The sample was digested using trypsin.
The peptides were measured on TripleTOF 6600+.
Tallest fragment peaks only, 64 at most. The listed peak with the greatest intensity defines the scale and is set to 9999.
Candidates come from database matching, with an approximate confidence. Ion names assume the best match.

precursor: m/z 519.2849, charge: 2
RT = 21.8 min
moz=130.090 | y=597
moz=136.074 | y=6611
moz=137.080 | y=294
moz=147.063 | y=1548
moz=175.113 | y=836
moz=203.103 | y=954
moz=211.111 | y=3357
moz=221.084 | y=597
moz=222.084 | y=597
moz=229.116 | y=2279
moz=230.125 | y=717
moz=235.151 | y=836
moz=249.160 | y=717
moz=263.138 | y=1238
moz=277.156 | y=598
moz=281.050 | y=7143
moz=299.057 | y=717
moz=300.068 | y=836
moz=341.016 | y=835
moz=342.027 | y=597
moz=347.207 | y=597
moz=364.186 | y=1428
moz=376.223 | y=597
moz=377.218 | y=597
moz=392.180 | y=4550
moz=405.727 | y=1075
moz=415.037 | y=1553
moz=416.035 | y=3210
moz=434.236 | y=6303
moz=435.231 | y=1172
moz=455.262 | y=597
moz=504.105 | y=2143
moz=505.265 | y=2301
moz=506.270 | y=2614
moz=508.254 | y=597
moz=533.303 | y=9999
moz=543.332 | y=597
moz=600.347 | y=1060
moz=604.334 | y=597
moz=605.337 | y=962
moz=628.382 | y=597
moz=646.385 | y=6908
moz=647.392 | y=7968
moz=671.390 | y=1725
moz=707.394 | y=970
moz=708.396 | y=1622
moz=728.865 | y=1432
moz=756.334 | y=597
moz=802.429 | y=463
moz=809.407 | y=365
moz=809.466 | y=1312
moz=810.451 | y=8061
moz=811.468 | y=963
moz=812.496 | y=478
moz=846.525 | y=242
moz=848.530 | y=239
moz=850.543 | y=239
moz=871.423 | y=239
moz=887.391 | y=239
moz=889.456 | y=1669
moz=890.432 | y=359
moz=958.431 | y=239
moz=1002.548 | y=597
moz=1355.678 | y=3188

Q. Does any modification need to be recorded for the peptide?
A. Yes. Modification list: acetylation on the N-terminus.

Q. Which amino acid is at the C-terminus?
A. The residue is arginine (R).

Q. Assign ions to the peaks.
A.
y3+ 347.207
y4+ 434.236
y5+ 533.303
y6+ 646.385
y7+ 809.466
b2+ 229.116
b3+ 392.180
b4+ 505.265
b5+ 604.334
y6-H2O+ 628.382
b2-H2O+ 211.111
a3+ 364.186
int(YI-CO) 249.160
int(VY) 263.138
int(YI) 277.156
int(VYI) 376.223
imm. Y 136.074
imm. Y M+1 137.080

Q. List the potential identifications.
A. [+42.0106]-SVYIVSTAR (prob. 99%)

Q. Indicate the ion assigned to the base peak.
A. Ion y5+ is the peak at m/z 533.303: the last 5 residues (VSTAR), charge 1+.

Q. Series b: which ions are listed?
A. b2, b3, b4 and b5.

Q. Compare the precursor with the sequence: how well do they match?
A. m/z calculated: 519.2849. Resulting error: -0.1 ppm.